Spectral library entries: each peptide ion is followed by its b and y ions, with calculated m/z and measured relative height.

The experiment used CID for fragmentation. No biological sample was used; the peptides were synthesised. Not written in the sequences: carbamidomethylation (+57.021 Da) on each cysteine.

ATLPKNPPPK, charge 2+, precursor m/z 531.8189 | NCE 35
[
(173.092 2.3) [b2]
(244.166 4.5) [y2]
(256.166 0.1) [b5(2+)]
(286.176 0.8) [b3]
(313.187 0.1) [b6(2+)]
(340.708 4.0) [y6(2+)]
(341.218 7.5) [y3]
(361.713 0.6) [b7(2+)]
(383.229 0.4) [b4]
(389.235 66.8) [y7(2+)]
(410.240 1.8) [b8(2+)]
(438.271 27.5) [y4]
(445.777 56.3) [y8(2+)]
(458.766 1.7) [b9(2+)]
(496.300 6.9) [y9(2+)]
(511.324 1.4) [b5]
(552.314 9.8) [y5]
(625.367 12.5) [b6]
(680.409 5.0) [y6]
(722.420 2.2) [b7]
(777.462 100.0) [y7]
(819.472 2.6) [b8]
(890.546 5.4) [y8]
(916.525 0.7) [b9]
(991.594 0.1) [y9]
]

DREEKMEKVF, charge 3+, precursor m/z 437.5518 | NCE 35
[
(166.086 54.9) [y1]
(197.128 0.7) [y3(2+)]
(201.093 6.7) [b3(2+)]
(265.155 11.3) [y2]
(272.135 8.7) [b2]
(327.170 28.3) [y5(2+)]
(329.661 5.1) [b5(2+)]
(391.217 24.3) [y6(2+)]
(393.250 27.2) [y3]
(395.182 22.1) [b6(2+)]
(401.178 75.0) [b3]
(455.739 31.8) [y7(2+)]
(459.703 6.0) [b7(2+)]
(520.260 2.1) [y8(2+)]
(522.292 42.4) [y4]
(523.750 61.8) [b8(2+)]
(530.221 52.4) [b4]
(573.285 100.0) [b9(2+)]
(598.311 5.5) [y9(2+)]
(653.333 36.0) [y5]
(658.315 38.0) [b5]
(781.428 0.9) [y6]
(789.356 2.2) [b6]
(918.399 6.6) [b7]
(1039.513 0.1) [y8]
(1046.494 0.4) [b8]
]

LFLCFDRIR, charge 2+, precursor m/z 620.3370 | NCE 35
[
(175.119 3.8) [y1]
(261.160 24.9) [b2]
(280.169 2.5) [y4(2+)]
(288.203 20.0) [y2]
(353.703 2.4) [y5(2+)]
(374.244 8.0) [b3]
(433.719 13.0) [y6(2+)]
(444.304 100.0) [y3]
(476.739 18.1) [b7(2+)]
(490.261 28.5) [y7(2+)]
(533.281 2.8) [b8(2+)]
(534.274 12.6) [b4]
(559.331 6.1) [y4]
(563.795 34.4) [y8(2+)]
(681.343 3.3) [b5]
(706.399 5.7) [y5]
(796.370 27.7) [b6]
(866.430 6.5) [y6]
(952.471 21.1) [b7]
(979.514 4.5) [y7]
(1065.555 23.1) [b8]
(1126.583 1.1) [y8]
]

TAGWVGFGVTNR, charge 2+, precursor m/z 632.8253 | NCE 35
[
(230.114 2.0) [b3]
(289.162 2.2) [y2]
(347.188 0.2) [y6(2+)]
(375.698 0.2) [y7(2+)]
(390.210 16.1) [y3]
(416.193 20.5) [b4]
(425.233 1.9) [y8(2+)]
(489.278 5.8) [y4]
(515.261 31.9) [b5]
(518.272 3.8) [y9(2+)]
(546.299 40.7) [y5]
(546.783 40.7) [y10(2+)]
(572.283 4.3) [b6]
(582.301 1.8) [y11(2+)]
(693.368 13.6) [y6]
(719.351 8.3) [b7]
(750.389 100.0) [y7]
(776.373 2.2) [b8]
(849.458 67.2) [y8]
(875.441 8.8) [b9]
(976.489 1.9) [b10]
(1035.537 3.1) [y9]
(1090.532 1.3) [b11]
(1092.558 12.1) [y10]
(1163.596 0.1) [y11]
]

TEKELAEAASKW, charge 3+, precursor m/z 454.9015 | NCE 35
[
(167.100 0.4) [y2(2+)]
(180.100 0.1) [b3(2+)]
(205.097 11.8) [y1]
(231.098 18.4) [b2]
(246.134 8.6) [y4(2+)]
(281.653 34.3) [y5(2+)]
(301.163 1.5) [b5(2+)]
(333.192 13.5) [y2]
(336.682 47.1) [b6(2+)]
(346.174 8.6) [y6(2+)]
(359.193 2.9) [b3]
(381.693 5.6) [y7(2+)]
(401.203 96.3) [b7(2+)]
(420.224 66.7) [y3]
(436.722 72.5) [b8(2+)]
(472.240 27.5) [b9(2+)]
(488.235 2.2) [b4]
(491.261 100.0) [y4]
(515.756 2.6) [b10(2+)]
(562.298 83.3) [y5]
(566.803 43.8) [y10(2+)]
(579.804 21.2) [b11(2+)]
(601.319 13.4) [b5]
(631.325 5.8) [y11(2+)]
(672.356 38.3) [b6]
(691.341 19.7) [y6]
(762.378 0.7) [y7]
(801.399 24.2) [b7]
(872.436 4.2) [b8]
(875.462 0.1) [y8]
(943.473 1.7) [b9]
(1004.505 0.2) [y9]
(1030.505 2.2) [b10]
]

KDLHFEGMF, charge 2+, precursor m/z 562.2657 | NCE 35
[
(166.086 4.6) [y1]
(244.129 1.7) [b2]
(297.127 4.1) [y2]
(321.174 0.3) [b5(2+)]
(354.148 2.4) [y3]
(357.213 3.8) [b3]
(384.163 0.1) [y6(2+)]
(385.695 1.6) [b6(2+)]
(414.206 4.2) [b7(2+)]
(440.705 0.3) [y7(2+)]
(479.726 100.0) [b8(2+)]
(483.191 5.1) [y4]
(494.272 22.6) [b4]
(498.218 0.6) [y8(2+)]
(630.259 12.1) [y5]
(641.341 12.9) [b5]
(767.318 8.8) [y6]
(770.383 16.5) [b6]
(827.405 8.0) [b7]
(880.402 3.6) [y7]
(958.445 25.9) [b8]
(995.429 5.7) [y8]
]